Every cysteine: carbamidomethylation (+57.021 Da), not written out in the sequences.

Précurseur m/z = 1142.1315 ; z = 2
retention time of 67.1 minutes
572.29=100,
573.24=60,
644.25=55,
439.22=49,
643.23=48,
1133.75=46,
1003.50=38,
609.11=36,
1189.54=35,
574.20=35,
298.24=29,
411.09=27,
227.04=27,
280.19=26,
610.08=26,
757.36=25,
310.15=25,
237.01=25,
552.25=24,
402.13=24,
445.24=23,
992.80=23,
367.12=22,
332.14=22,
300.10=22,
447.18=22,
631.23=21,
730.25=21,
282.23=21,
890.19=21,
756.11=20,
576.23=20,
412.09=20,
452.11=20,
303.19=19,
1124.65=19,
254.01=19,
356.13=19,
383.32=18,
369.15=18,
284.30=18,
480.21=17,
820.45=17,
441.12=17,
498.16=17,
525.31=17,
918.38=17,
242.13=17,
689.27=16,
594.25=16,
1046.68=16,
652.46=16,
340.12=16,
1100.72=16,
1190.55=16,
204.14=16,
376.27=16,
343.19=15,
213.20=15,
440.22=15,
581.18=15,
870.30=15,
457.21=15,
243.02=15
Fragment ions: 332.14 y3+ +GQK | 445.24 y4+ +I | 918.38 y9+ | 1046.68 y10+ +Q | 367.12 b4+ | 480.21 b5+ +L | 609.11 b6+ +E | 1124.65 b11+
Best hit: GIPVLEIFGPTIQGEGMVIGQK
Assignment confidence: 90%
Chemical formula: C104H171N25O30S
Calculated mass: 2282.2344 Da
Precursor error: +6.1 ppm
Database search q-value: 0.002
Protein: 7-carboxy-7-deazaguanine synthase (queE, O31677)

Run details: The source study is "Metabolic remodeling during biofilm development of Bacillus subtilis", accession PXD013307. The sample was prepared from Bacillus subtilis subsp. subtilis NCIB 3610 = ATCC 6051 = DSM 10. The sample: strain: NCIB 3610; material: pellicle biofilm cells; time: 28 h. Proteolytic enzyme: trypsin. Acquired with HCD fragmentation. Low-resolution MS/MS; allow 0.5 m/z on fragment masses.